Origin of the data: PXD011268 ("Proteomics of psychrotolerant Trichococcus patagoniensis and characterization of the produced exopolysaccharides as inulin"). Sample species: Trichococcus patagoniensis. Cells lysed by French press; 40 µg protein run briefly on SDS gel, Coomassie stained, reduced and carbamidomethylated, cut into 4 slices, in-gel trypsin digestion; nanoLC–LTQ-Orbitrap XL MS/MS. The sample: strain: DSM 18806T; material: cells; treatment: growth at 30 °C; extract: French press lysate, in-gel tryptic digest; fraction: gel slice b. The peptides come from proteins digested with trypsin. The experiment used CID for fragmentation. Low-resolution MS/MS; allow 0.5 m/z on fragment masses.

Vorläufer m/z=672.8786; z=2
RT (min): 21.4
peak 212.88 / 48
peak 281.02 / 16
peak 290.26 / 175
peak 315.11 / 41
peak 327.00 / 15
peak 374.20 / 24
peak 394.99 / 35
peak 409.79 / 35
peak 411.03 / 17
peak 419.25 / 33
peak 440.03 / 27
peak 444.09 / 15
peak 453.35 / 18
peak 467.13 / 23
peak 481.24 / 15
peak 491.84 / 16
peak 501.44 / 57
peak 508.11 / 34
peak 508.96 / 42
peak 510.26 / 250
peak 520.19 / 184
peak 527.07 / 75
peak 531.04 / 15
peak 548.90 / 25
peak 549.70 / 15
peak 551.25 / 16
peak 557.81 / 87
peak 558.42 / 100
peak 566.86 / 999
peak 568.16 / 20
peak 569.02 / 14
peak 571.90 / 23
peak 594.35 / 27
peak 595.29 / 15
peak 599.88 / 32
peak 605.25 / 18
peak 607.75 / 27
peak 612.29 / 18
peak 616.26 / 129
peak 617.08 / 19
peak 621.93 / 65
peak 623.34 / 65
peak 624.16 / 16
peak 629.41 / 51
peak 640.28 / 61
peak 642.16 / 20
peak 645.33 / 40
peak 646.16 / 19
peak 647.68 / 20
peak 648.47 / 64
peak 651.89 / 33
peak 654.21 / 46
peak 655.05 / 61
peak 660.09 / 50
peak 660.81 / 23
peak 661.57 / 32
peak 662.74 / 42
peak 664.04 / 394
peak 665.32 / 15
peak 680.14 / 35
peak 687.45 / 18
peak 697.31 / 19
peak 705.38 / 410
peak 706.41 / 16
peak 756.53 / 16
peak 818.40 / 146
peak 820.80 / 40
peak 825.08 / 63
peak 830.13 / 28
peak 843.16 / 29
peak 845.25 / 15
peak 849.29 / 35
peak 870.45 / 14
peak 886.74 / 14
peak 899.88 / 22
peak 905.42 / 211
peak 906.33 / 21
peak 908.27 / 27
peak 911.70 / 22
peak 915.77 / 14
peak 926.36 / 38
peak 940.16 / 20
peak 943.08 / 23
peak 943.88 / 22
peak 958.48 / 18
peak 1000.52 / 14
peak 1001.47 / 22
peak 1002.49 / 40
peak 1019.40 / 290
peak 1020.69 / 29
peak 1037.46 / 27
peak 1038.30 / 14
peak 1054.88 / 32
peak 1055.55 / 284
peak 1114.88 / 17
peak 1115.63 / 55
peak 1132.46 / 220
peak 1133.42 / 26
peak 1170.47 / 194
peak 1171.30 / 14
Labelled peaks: y2 +DR (290.26); y3 +E (419.25); y4 +T (520.19); y5 +K (648.47); y6 +G (705.38); y7 +L (818.40); y8 +S (905.42); y9 +N (1019.40); y10 +I (1132.46); y10^2+ (566.86); y11^2+ +V (616.26); b6 (640.28); b10 (1055.55); b11 +D (1170.47); y9-18 (1001.47); y9-17 (1002.49); y10-18^2+ (557.81); b6-17 (623.34); b10-18 (1037.46); b5-17 or y9^2+ (510.26); parent-18^2+ (664.04); b6-17 isotope (624.16); y6 isotope (706.41); y8 isotope (906.33); b10-18 isotope (1038.30); y10 isotope (1133.42); b11 isotope (1171.30)
Rank 1: LVINSLGKTEDR, probability 0.99
Modifications: none | Calculated monoisotopic mass: 1343.7409 Da | Explained intensity: 67% | Residues the ladder does not order: none